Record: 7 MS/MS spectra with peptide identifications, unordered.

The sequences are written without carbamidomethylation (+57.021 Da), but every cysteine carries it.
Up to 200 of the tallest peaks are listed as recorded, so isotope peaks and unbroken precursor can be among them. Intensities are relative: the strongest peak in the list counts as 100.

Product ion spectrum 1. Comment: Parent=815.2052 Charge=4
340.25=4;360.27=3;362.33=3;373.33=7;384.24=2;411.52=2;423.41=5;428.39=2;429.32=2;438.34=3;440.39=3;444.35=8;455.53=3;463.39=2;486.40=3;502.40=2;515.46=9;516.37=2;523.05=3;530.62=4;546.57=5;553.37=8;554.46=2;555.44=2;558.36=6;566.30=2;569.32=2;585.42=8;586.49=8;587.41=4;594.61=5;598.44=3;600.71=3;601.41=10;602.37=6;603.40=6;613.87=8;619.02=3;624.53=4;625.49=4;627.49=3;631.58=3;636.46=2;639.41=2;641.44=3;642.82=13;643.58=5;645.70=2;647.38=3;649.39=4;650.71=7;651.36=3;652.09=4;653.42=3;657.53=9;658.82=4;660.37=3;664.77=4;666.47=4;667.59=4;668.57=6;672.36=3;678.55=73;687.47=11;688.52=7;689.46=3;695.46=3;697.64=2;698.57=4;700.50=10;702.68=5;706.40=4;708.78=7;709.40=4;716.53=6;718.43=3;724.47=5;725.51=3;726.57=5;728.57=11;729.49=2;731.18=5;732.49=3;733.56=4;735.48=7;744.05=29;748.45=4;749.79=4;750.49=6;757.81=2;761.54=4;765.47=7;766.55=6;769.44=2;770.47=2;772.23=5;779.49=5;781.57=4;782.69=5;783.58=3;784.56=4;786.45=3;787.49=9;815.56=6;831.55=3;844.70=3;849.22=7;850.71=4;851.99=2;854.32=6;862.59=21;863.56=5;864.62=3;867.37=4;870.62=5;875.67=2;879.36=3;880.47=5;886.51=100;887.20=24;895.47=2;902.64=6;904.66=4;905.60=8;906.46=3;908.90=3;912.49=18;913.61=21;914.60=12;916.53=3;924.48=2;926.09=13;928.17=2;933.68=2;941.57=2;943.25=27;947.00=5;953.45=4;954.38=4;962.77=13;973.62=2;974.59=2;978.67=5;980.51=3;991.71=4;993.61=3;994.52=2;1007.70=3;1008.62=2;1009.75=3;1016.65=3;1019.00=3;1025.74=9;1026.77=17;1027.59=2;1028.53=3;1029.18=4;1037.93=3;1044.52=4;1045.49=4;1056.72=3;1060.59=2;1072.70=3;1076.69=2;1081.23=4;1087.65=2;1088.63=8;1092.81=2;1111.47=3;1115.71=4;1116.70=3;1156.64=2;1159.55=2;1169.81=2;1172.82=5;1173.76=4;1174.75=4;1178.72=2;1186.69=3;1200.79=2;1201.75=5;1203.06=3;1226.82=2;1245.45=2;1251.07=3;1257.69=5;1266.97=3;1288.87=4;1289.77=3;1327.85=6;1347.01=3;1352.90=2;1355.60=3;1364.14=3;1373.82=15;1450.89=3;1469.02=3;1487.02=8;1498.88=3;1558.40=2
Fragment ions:
y(3) 373.33
y(4) 444.35
y(5) 515.46
y(5) isotope 516.37
b(6) 553.37
b(6) isotope 554.46
b(12)^2 601.41
y(14)^2 613.87
y(7) 657.53
b(14)-H2O^2 or b(20)^3 678.55
b(14)^2 687.47
y(8) 728.57
y(8) isotope 729.49
b(15)^2 744.05
b(9) 862.59
b(9) isotope 863.56
y(10) 870.62
y(19)^2 886.51
b(19)-H2O^2 926.09
y(20)^2 943.25
y(12) 1072.70
b(11) 1088.63
y(13) 1169.81
b(12) 1201.75
y(14) 1226.82
b(14) 1373.82
b(15) 1487.02
ID: SPLPSAPVLPELTAIPLTAYGPMAAAAAAAAVVR
Confidence: 0.99
Mods: none | Calculated monoisotopic mass: 3256.7894 Da | Precursor mass error: +0.7 ppm | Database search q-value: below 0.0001

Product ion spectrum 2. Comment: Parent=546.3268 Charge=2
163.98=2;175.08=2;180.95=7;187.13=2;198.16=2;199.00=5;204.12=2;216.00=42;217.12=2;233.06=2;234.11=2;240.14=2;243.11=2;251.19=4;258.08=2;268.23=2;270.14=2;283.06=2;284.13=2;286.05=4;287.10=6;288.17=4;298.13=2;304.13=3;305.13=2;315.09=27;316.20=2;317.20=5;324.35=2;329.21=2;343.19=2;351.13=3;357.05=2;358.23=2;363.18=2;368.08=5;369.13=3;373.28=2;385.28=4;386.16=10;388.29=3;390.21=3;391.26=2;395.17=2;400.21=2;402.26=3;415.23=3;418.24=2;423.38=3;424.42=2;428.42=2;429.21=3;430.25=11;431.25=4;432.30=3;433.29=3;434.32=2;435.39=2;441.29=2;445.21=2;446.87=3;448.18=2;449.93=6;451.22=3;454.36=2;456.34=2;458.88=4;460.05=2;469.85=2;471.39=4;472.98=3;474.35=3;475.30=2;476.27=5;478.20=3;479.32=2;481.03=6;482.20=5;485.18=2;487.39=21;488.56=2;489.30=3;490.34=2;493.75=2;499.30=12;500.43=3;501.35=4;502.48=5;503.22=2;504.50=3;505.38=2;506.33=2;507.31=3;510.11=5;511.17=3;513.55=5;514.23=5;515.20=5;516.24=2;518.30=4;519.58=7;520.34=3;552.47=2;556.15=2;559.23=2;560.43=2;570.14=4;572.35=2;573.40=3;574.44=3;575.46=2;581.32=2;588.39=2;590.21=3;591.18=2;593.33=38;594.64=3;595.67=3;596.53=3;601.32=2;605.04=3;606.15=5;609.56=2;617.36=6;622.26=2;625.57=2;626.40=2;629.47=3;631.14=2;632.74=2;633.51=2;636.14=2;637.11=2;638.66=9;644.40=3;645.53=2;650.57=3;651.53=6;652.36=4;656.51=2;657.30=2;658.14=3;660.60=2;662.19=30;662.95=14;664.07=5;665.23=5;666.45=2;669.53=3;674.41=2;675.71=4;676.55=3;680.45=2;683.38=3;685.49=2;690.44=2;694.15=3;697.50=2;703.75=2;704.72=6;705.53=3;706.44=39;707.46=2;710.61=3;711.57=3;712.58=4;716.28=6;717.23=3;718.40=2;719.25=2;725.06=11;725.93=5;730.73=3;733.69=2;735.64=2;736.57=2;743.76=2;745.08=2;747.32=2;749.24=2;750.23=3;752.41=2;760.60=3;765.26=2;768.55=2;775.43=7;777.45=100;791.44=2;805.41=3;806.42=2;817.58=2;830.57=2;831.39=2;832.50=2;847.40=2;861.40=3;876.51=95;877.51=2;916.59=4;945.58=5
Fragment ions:
b(2)-NH3 199.00
b(2) 216.00
a(3) 287.10
b(3)-NH3 298.13
b(3) 315.09
y(3) 317.20
b(4) 386.16
y(4) 430.25
y(4) isotope 431.25
b(5) 499.30
b(5) isotope 500.43
y(5) 593.33
b(6) 662.19
y(6) 706.44
y(6) isotope 707.46
b(7) 775.43
y(7) 777.45
y(8) 876.51
y(8) isotope 877.51
b(9) 945.58
ID: SQVAIYLGIK
Confidence: 0.99
Mods: none | Calculated monoisotopic mass: 1090.6386 Da | Precursor mass error: +0.4 ppm | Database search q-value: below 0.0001

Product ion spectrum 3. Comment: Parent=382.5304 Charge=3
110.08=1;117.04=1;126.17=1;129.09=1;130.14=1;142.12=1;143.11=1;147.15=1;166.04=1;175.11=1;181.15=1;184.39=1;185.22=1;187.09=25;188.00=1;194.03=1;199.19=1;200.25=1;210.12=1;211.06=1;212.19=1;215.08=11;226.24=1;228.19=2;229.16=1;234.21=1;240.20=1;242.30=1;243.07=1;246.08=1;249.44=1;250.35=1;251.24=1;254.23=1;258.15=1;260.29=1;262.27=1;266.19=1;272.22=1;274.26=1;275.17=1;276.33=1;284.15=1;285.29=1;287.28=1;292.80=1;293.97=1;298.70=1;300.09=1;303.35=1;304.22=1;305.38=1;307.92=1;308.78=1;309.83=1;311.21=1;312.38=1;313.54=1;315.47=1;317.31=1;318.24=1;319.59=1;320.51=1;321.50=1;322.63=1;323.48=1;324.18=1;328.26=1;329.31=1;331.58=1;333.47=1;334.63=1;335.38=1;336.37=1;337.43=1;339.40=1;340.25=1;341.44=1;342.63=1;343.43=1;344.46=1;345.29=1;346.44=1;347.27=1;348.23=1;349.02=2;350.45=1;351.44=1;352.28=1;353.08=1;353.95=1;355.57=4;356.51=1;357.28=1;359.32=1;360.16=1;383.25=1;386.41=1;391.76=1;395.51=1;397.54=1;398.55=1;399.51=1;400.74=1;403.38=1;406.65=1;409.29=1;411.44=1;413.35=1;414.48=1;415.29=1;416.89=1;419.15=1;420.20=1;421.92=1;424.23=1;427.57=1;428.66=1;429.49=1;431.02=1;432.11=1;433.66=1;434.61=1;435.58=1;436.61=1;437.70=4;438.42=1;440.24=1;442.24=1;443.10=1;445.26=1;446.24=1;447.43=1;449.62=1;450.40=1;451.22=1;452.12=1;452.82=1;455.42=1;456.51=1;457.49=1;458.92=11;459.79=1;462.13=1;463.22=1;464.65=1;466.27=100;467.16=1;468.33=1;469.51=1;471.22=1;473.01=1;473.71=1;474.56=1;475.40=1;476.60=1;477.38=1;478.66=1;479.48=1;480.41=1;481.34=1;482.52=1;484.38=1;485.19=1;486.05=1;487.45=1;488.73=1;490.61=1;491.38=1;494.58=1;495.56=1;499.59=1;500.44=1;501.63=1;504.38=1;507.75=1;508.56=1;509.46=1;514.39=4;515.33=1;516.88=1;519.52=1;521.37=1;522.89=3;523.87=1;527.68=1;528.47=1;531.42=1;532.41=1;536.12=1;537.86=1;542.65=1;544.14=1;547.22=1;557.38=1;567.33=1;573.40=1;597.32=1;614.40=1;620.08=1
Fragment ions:
a(2) 187.09
b(2) 215.08
y(11)^2 437.70
y(12)^2 466.27
y(13)^2 522.89
ID: TLGGGGGGGSGGRR
Confidence: 0.90
Mods: none | Calculated monoisotopic mass: 1144.5697 Da | Precursor mass error: -0.3 ppm | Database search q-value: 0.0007

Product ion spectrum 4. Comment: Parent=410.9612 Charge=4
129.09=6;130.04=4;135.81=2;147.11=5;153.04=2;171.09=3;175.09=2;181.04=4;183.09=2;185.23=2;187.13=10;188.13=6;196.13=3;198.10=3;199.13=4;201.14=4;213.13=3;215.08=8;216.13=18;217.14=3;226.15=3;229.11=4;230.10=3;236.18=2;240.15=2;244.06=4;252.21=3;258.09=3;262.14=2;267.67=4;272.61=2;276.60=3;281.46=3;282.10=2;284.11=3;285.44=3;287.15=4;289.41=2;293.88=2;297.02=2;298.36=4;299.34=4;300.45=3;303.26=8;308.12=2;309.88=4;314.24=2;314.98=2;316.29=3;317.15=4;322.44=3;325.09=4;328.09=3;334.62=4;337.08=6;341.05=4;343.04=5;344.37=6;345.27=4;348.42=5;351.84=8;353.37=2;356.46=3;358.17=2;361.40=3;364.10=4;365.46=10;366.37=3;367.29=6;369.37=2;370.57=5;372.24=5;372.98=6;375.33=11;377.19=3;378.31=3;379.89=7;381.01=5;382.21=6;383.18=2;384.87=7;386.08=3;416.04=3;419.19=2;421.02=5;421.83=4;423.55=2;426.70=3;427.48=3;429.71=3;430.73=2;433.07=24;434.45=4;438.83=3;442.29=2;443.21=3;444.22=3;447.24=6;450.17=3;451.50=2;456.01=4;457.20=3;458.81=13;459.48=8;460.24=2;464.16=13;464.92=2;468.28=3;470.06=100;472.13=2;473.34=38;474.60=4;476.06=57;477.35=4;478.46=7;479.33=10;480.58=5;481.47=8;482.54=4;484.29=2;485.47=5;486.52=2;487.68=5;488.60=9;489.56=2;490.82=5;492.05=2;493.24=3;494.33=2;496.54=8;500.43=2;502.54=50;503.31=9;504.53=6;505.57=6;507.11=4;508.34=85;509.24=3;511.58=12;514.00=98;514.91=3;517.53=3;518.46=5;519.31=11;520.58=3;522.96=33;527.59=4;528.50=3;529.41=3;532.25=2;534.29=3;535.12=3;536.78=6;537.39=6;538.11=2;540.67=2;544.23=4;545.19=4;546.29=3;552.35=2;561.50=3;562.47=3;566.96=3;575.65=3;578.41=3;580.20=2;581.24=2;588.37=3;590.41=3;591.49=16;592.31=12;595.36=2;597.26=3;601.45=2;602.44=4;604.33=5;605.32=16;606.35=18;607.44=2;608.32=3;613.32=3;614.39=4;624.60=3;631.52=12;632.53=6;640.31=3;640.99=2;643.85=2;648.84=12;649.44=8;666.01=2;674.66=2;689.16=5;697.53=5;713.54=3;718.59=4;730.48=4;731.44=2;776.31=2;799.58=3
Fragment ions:
b(2) 216.13
y(3) 375.33
y(11)^3 433.07
y(8)^2 473.34
y(12)^3 476.06
y(13)^3 or y(9)-H2O^2 514.00
y(9)^2 522.96
y(10)^2 591.49
y(5) 631.52
y(5) isotope 632.53
y(11)^2 648.84
ID: TNEDHVSQVQKVEK
Confidence: 0.99
Mods: none | Calculated monoisotopic mass: 1639.8166 Da | Precursor mass error: -0.5 ppm | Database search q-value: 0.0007

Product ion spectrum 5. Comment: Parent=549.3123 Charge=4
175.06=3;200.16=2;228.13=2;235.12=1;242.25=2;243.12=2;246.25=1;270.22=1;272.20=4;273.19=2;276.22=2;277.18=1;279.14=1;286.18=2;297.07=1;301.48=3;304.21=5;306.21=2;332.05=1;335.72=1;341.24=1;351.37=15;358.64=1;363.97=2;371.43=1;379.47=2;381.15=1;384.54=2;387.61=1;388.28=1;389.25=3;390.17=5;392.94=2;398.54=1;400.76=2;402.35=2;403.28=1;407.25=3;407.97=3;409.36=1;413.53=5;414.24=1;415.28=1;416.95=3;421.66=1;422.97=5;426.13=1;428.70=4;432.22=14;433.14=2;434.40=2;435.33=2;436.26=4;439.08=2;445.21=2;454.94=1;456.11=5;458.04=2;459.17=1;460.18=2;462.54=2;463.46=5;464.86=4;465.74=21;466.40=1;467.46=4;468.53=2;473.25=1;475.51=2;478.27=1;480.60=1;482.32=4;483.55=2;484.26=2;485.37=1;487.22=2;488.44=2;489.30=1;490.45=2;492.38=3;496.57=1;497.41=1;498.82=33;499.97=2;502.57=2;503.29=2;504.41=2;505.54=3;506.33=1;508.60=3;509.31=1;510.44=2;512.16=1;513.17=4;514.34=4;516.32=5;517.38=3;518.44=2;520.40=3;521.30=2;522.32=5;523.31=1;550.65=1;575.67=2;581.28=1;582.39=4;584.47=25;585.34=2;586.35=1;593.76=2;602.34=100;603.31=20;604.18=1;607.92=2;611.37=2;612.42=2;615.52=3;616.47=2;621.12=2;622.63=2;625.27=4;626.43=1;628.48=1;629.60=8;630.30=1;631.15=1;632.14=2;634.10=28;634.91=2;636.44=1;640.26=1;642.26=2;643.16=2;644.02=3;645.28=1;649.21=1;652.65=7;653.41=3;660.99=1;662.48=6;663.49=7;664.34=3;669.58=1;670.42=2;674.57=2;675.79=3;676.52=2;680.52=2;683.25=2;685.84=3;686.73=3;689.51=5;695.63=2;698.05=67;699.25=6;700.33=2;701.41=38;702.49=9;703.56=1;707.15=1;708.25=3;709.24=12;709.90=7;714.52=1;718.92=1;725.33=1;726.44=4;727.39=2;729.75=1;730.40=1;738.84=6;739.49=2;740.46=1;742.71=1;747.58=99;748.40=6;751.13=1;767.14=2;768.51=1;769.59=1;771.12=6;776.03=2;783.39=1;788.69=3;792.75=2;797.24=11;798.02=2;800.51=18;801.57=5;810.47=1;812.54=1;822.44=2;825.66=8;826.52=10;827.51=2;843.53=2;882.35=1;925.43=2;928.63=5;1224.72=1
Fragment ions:
y(1) 175.06
y(2) 304.21
y(6)^2 or b(3)-H2O 351.37
y(3) 432.22
y(3) isotope 433.14
b(4) 482.32
b(13)^3 498.82
b(10)^2 584.47
y(5) 602.34
y(5) isotope 603.31
b(5) 611.37
b(11)^2 634.10
b(12)^2 698.05
y(6) 701.41
y(6) isotope 702.49
b(6)-NH3 709.24
b(6) 726.44
b(6) isotope 727.39
b(13)^2 747.58
b(14)^2 797.24
y(7) 800.51
y(7) isotope 801.57
b(15)^2 825.66
y(8) 928.63
ID: LRVLEDGKQQVQVVGLQER
Confidence: 0.99
Mods: none | Calculated monoisotopic mass: 2193.2230 Da | Precursor mass error: -1.3 ppm | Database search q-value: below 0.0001

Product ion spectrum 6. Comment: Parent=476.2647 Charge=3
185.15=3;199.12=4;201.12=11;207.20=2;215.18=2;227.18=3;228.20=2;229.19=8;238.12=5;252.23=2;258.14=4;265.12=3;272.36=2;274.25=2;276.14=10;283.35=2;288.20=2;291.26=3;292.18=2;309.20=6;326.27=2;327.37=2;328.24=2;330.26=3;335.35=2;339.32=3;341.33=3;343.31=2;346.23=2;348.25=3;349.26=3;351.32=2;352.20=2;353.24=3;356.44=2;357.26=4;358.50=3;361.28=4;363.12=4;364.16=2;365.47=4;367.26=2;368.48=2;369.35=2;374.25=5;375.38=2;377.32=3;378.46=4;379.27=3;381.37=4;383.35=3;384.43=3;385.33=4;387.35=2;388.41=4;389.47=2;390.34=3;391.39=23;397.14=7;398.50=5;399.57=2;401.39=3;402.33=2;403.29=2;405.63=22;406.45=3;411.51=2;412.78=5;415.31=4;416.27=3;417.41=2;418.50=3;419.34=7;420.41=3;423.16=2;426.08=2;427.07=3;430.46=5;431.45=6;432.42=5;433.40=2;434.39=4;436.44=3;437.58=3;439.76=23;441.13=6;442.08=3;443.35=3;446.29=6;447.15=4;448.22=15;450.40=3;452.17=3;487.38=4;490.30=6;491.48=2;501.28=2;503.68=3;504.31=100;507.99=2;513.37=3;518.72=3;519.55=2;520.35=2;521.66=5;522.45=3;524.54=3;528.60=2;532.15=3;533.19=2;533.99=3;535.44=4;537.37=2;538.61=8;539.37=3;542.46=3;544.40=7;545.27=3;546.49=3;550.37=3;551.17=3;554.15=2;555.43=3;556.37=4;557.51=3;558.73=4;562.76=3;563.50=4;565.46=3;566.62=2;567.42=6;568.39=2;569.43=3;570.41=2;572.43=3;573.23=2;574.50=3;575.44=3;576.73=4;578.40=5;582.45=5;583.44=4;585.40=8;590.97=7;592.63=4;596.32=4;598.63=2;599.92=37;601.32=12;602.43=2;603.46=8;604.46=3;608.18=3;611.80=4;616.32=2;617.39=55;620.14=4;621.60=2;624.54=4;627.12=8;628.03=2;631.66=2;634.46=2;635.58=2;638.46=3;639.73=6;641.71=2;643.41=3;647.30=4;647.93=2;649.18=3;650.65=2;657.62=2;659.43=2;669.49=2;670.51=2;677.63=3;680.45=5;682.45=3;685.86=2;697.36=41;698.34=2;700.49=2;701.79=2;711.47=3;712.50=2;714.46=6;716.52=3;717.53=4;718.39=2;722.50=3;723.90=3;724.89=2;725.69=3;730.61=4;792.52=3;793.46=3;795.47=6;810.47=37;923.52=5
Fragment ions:
a(2) 201.12
b(2) 229.19
y(2) 276.14
y(3) 391.39
b(7)^2 405.63
y(4) 504.31
y(10)^2 599.92
y(5) 617.39
b(6) 697.36
b(6) isotope 698.34
b(7) 810.47
b(8) 923.52
ID: DLKPENLLLDEK
Confidence: 0.98
Mods: none | Calculated monoisotopic mass: 1425.7715 Da | Precursor mass error: +0.5 ppm | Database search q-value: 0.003

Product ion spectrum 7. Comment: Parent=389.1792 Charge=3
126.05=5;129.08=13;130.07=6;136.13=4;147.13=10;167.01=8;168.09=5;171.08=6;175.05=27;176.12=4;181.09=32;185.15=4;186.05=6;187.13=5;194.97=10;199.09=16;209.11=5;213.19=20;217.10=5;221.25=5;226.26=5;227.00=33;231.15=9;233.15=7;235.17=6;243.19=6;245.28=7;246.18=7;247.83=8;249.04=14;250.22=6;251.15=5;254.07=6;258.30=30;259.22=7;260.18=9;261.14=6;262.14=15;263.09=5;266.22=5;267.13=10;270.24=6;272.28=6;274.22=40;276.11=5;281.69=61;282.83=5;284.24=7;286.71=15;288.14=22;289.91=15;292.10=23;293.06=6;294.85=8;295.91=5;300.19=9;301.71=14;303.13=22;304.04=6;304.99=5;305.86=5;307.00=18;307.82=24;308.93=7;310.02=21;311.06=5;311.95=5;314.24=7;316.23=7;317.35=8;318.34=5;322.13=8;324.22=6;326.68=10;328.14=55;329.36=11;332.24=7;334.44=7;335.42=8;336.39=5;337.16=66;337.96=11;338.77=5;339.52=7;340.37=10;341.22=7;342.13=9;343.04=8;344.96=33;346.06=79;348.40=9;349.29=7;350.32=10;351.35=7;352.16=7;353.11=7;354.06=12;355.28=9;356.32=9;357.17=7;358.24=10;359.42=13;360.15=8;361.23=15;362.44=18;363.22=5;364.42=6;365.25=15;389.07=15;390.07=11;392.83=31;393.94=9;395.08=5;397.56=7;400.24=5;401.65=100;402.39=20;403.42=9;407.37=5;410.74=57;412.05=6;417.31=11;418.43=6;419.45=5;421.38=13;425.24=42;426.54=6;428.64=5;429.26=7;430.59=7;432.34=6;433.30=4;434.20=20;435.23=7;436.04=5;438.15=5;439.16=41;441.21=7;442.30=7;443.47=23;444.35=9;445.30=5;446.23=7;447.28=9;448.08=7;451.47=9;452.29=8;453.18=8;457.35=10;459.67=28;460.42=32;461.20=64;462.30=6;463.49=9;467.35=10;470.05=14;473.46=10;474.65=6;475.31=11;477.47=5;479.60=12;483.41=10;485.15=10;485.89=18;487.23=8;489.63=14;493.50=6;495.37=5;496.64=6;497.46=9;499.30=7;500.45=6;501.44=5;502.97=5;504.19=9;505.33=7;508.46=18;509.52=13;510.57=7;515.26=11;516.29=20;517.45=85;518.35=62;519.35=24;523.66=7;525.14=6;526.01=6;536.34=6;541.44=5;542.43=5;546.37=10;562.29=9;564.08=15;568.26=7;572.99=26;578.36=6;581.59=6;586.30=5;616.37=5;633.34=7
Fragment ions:
y(1) 175.05
y(6)^3 274.22
y(4)^2 281.69
y(2) 288.14
b(3) or y(5)^2 346.06
y(6)^2 410.74
y(3) 425.24
y(7)^2 461.20
y(4) 562.29
ID: EDTEEHHLR
Confidence: 0.95
Mods: none | Calculated monoisotopic mass: 1164.5160 Da | Precursor mass error: -0.2 ppm | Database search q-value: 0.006

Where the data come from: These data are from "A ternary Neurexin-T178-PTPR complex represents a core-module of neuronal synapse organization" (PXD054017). Species listed for the study: Mus musculus and Rattus norvegicus. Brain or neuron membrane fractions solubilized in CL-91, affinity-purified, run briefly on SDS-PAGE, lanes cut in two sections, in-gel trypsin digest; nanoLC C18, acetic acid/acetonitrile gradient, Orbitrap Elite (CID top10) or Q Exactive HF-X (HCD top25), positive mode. Sample details: material: brain membrane fraction; treatment: affinity purification with anti-NRX1A; method: Orbitrap Elite, CID top10. Digestion was done with trypsin. Fragment masses are of low resolution, good to about 0.5 m/z.